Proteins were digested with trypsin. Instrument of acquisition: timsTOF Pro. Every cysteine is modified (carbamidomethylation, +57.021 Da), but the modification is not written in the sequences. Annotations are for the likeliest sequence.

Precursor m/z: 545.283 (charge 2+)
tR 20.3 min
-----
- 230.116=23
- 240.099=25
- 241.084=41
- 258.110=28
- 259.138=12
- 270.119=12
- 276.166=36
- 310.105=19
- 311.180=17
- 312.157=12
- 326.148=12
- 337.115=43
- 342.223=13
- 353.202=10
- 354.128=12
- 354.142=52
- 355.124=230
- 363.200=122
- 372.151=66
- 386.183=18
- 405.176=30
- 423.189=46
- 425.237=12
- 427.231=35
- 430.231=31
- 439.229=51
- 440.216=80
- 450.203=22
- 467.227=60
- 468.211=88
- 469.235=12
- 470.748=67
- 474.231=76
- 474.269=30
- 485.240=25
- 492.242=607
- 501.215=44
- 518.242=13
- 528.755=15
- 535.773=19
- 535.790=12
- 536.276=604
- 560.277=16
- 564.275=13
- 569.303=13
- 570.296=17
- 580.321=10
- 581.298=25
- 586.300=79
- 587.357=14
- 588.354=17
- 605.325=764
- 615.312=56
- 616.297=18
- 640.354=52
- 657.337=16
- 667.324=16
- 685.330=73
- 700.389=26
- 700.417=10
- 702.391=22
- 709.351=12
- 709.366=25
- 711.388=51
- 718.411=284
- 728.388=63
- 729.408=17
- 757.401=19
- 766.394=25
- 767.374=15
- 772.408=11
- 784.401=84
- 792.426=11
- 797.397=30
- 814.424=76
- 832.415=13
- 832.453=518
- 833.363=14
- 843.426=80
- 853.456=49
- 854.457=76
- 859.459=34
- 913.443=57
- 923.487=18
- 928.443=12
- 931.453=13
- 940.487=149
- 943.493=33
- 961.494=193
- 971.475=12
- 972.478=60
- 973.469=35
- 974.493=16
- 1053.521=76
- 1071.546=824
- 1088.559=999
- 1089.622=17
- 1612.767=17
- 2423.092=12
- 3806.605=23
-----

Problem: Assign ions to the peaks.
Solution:
276.166,y2
363.200,y3
492.242,y4
605.325,y5
718.411,y6
832.453,y7
961.494,y8
258.110,b2
372.151,b3
485.240,b4
259.138,y2-NH3
474.231,y4-H2O
700.389,y6-H2O
943.493,y8-H2O
240.099,b2-H2O
241.084,b2-NH3
354.142,b3-H2O
355.124,b3-NH3
467.227,b4-H2O
468.211,b4-NH3
581.298,b5-NH3
709.351,b6-H2O
230.116,a2
536.276,precursor-H2O^2

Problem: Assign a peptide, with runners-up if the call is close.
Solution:
* QENLIESTR (confidence 0.99)

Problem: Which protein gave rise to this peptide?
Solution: (S)-3-amino-2-methylpropionate transaminase (EDS130_LOCUS12511, A0A814DH68, Adineta ricciae), residues 389 to 397; number of other genes with the same peptide: 1.

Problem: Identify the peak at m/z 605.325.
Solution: m/z 605.325 is labelled y5, which refers to the last 5 residues (IESTR), charge 1+.

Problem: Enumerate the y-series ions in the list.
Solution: y2, y3, y4, y5, y6, y7 and y8.